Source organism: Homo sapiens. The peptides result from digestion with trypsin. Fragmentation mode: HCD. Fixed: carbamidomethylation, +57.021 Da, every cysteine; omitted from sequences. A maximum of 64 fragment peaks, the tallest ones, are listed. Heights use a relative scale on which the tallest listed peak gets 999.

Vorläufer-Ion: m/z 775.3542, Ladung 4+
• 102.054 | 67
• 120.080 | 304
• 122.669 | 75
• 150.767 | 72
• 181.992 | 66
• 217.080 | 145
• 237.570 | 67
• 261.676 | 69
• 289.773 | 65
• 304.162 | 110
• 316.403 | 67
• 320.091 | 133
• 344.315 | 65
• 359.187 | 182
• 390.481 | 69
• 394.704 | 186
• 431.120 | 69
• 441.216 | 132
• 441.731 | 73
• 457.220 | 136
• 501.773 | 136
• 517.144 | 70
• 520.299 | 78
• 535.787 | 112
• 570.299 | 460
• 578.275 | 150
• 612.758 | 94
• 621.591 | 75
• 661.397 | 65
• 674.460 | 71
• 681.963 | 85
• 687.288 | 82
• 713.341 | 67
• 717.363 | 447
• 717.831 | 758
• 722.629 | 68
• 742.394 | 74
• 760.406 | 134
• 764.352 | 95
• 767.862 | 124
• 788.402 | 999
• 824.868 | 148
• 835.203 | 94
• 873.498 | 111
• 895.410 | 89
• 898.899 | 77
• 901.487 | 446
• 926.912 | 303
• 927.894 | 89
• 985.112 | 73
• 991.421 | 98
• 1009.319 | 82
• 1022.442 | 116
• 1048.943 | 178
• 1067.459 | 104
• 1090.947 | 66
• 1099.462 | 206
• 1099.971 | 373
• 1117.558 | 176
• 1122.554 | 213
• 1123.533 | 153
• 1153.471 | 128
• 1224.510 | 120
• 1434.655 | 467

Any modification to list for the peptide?
Yes. To report: oxidation on M13.

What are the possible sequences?
RGENLFAITDEGM[+15.9949]DVPLAMEEWHHER (very strong, 99%)

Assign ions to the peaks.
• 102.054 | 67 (immonium E)
• 120.080 | 304 (immonium F)
• 122.669 | 75 (?)
• 150.767 | 72 (?)
• 181.992 | 66 (?)
• 217.080 | 145 (int(TD))
• 237.570 | 67 (?)
• 261.676 | 69 (?)
• 289.773 | 65 (?)
• 304.162 | 110 (y_2)
• 316.403 | 67 (?)
• 320.091 | 133 (int(GM[+15.9949]D))
• 344.315 | 65 (?)
• 359.187 | 182 (b_6++)
• 390.481 | 69 (?)
• 394.704 | 186 (b_7++)
• 431.120 | 69 (?)
• 441.216 | 132 (y_3)
• 441.731 | 73 (?)
• 457.220 | 136 (b_4)
• 501.773 | 136 (b_9++)
• 517.144 | 70 (?)
• 520.299 | 78 (?)
• 535.787 | 112 (?)
• 570.299 | 460 (b_5)
• 578.275 | 150 (y_4)
• 612.758 | 94 (y_9++)
• 621.591 | 75 (?)
• 661.397 | 65 (?)
• 674.460 | 71 (?)
• 681.963 | 85 (?)
• 687.288 | 82 (?)
• 713.341 | 67 (?)
• 717.363 | 447 (b_6)
• 717.831 | 758 (y_11++)
• 722.629 | 68 (?)
• 742.394 | 74 (?)
• 760.406 | 134 (a_7)
• 764.352 | 95 (y_5)
• 767.862 | 124 (?)
• 788.402 | 999 (b_7)
• 824.868 | 148 (y_13++)
• 835.203 | 94 (?)
• 873.498 | 111 (?)
• 895.410 | 89 (?)
• 898.899 | 77 (?)
• 901.487 | 446 (b_8)
• 926.912 | 303 (y_15++)
• 927.894 | 89 (?)
• 985.112 | 73 (?)
• 991.421 | 98 (y_16++)
• 1009.319 | 82 (?)
• 1022.442 | 116 (y_7)
• 1048.943 | 178 (y_17++)
• 1067.459 | 104 (y_18-CH4SO++)
• 1090.947 | 66 (y_18-NH3++)
• 1099.462 | 206 (y_18++)
• 1099.971 | 373 (y_18++ M+1)
• 1117.558 | 176 (b_10)
• 1122.554 | 213 (?)
• 1123.533 | 153 (?)
• 1153.471 | 128 (y_8)
• 1224.510 | 120 (y_9)
• 1434.655 | 467 (y_11)

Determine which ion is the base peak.
Ion: b_7. m/z: 788.402. Corresponds to the first 7 residues (RGENLFA), charge 1+.